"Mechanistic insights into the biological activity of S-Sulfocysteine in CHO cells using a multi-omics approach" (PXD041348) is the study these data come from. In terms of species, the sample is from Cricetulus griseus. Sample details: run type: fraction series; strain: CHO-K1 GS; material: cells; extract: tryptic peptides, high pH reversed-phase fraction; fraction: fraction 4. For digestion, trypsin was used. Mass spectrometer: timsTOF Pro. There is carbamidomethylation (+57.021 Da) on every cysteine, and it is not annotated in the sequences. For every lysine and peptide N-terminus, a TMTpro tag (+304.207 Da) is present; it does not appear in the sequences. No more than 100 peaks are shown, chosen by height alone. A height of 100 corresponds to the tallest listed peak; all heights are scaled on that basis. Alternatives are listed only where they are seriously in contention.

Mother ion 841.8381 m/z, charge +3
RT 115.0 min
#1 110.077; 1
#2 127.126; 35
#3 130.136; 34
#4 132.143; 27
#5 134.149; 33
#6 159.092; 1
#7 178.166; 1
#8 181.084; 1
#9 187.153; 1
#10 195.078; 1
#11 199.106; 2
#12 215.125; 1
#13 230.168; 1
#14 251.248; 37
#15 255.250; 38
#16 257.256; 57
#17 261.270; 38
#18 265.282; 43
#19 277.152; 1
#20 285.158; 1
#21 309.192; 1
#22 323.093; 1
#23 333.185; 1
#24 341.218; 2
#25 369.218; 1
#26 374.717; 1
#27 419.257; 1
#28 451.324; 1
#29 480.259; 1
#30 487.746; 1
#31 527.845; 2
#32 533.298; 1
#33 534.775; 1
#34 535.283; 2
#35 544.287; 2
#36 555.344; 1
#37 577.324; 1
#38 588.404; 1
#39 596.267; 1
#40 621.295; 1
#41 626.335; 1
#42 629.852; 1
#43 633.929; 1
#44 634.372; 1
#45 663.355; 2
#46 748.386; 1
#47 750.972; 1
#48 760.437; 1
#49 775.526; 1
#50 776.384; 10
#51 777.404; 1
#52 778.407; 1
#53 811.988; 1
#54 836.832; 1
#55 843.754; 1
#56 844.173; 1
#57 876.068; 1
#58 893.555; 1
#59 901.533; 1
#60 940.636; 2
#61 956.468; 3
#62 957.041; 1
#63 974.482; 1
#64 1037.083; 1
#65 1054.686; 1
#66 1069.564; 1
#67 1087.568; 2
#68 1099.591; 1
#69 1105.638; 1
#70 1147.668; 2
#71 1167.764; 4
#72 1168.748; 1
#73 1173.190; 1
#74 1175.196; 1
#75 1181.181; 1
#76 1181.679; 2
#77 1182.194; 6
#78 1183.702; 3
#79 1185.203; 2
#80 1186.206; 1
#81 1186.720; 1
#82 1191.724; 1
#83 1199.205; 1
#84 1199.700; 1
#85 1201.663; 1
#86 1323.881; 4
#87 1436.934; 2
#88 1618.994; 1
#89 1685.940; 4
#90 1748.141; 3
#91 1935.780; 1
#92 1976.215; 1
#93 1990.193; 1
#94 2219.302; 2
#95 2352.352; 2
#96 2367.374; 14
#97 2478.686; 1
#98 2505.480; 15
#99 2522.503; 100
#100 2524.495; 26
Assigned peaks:
| m/z | ion |
|---|---|
| 451.324 | y1 +K |
| 940.636 | y3 +GK |
| 1054.686 | y4 +N |
| 527.845 | y4^2 |
| 1167.764 | y5 +L |
| 633.929 | y6^2 +V |
| 1323.881 | y7 +G |
| 1436.934 | y8 +L |
| 775.526 | y9^2 +L |
| 1748.141 | y11 +PT |
| 419.257 | b1 +N |
| 533.298 | b2 +N |
| 776.384 | b4 +EN |
| 974.482 | b6 +PT |
| 1087.568 | b7 +L |
| 1037.083 | b14^2 |
| 956.468 | b6-18 |
| 1069.564 | b7-18 |
| 748.386 | a4 |
| 127.126 | tag reporter |
| 130.136 | tag reporter |
| 132.143 | tag reporter |
| 134.149 | tag reporter |
Best candidate: NNENPTLLGVLNGKK
Chance of being right: 90%
Other possibilities: n/a
Modified residues: only the fixed ones
Elemental formula: C93[13C]21H194N24[15N]6O32
Theoretical neutral mass: 2522.5002 Da
Precursor error: -3.1 ppm
Share of listed intensity explained: 28%
Bond coverage: 11 of 14
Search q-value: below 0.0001
Species: Cricetulus griseus
Observed mass: 2522.492 Da